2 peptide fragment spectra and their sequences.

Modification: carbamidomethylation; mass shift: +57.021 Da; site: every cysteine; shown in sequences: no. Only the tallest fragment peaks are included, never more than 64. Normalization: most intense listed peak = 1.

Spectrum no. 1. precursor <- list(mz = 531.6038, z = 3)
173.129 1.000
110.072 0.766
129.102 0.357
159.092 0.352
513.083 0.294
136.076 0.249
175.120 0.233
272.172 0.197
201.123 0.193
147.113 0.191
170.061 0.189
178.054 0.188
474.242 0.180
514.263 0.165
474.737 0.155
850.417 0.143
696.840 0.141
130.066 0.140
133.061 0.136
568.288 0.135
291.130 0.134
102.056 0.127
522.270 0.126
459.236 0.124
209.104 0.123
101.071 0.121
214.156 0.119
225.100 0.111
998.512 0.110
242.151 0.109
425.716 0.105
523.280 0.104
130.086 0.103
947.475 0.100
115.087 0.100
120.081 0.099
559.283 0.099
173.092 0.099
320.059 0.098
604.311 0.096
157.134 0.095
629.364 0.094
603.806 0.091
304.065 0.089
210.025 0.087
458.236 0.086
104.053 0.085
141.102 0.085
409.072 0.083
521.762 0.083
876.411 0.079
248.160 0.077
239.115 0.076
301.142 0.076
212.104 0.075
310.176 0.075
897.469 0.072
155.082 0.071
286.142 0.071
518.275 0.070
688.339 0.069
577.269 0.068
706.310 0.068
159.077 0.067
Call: SLWAHTELHHAYK (confidence 0.99)
Chemical formula: C74H105N21O19
Calculated mass: 1591.7896 Da
Species: Homo sapiens
Specificity: one end was not made by the enzyme
Assigned peaks:
173.129: a2
110.072: imm H
129.102: y1-H2O
159.092: imm W
136.076: imm Y
201.123: b2
147.113: y1
696.840: y11²⁺
568.288: y9²⁺
102.056: imm E
998.512: y8
130.086: y1-NH3
559.283: y9-H2O²⁺
604.311: y10²⁺ M+1
603.806: y10²⁺
458.236: b4
310.176: y2
897.469: y7
518.275: y4
688.339: y11-NH3²⁺

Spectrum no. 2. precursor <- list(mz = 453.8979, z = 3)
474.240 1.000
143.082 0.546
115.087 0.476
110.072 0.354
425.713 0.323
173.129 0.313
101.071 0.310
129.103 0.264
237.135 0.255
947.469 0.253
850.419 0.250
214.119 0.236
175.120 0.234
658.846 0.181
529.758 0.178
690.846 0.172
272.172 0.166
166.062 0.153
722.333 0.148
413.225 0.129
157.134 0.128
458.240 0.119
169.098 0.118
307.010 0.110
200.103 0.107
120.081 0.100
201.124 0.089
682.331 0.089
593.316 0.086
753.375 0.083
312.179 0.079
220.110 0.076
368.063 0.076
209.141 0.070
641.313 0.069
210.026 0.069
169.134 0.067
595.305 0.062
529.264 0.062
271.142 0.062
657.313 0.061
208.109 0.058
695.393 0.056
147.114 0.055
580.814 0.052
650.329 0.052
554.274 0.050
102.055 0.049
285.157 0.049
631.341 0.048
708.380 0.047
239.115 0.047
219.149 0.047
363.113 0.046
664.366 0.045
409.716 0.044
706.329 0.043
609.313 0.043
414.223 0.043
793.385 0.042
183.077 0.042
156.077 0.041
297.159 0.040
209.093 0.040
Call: AAAAQPPASHGPER (confidence 0.99)
Chemical formula: C57H90N20O19
Calculated mass: 1358.6691 Da
Species: Homo sapiens
Specificity: one end was not made by the enzyme
Assigned peaks:
474.240: y9²⁺
143.082: b2
115.087: a2
110.072: imm H
425.713: y8²⁺
101.071: imm Q
947.469: y9
850.419: y8
214.119: b3
175.120: y1
529.758: y10-NH3²⁺
458.240: y4
169.098: internal PA
200.103: internal AQ
682.331: y6
529.264: y10-H2O²⁺
271.142: internal AAQ
102.055: imm E
285.157: b4
609.313: y12²⁺
297.159: internal AQP

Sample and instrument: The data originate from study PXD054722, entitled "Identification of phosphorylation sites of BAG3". The sample derives from Homo sapiens. Proteins were cut into peptides with trypsin. For these measurements the instrument was Q Exactive and fragmentation was done by HCD.